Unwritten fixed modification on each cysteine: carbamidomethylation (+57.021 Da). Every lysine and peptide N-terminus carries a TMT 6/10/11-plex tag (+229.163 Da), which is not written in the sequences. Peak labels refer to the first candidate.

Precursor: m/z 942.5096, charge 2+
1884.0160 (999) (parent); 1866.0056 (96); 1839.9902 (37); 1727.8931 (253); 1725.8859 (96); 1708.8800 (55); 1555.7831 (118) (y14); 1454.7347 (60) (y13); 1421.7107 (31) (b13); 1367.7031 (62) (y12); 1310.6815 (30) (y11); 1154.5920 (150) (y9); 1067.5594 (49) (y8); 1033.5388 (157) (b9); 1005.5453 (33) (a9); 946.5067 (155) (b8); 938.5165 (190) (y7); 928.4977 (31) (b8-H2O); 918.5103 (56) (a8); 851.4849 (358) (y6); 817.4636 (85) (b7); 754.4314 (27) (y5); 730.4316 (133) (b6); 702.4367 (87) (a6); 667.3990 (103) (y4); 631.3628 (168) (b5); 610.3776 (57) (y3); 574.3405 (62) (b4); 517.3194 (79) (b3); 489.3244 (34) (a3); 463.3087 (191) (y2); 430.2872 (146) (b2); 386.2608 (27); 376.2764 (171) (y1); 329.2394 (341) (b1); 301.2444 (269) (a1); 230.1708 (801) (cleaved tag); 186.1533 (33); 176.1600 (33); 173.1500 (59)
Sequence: VTSGGVSESPSGFSK, 99%
Formula: C76[13C]8H136N18[15N]2O28
Precursor error: +0.2 ppm
Bonds covered: 14 of 14
Protein's organism: Homo sapiens

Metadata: The sample analysed here came from Homo sapiens. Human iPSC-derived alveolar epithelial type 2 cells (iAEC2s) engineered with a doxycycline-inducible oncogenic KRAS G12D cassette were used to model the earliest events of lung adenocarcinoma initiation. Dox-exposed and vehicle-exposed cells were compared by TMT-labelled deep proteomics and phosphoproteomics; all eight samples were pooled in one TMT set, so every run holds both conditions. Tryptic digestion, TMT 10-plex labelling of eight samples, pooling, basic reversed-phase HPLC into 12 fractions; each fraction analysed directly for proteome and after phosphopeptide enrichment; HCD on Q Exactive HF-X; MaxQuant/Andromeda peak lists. Recorded for this sample: strain: iPSC line with NKX2-1 GFP and SFTPC tdTomato reporters; material: iPSC-derived alveolar epithelial type 2 cells; genotype: doxycycline-inducible KRAS G12D in AAVS1; extract: whole proteome; tmt mix: doxycycline vs vehicle. Proteins were subjected to digestion with trypsin. Run on Q Exactive HF-X. The peak lists were processed by MaxQuant, which moves fragments of known charge to their 1+ m/z.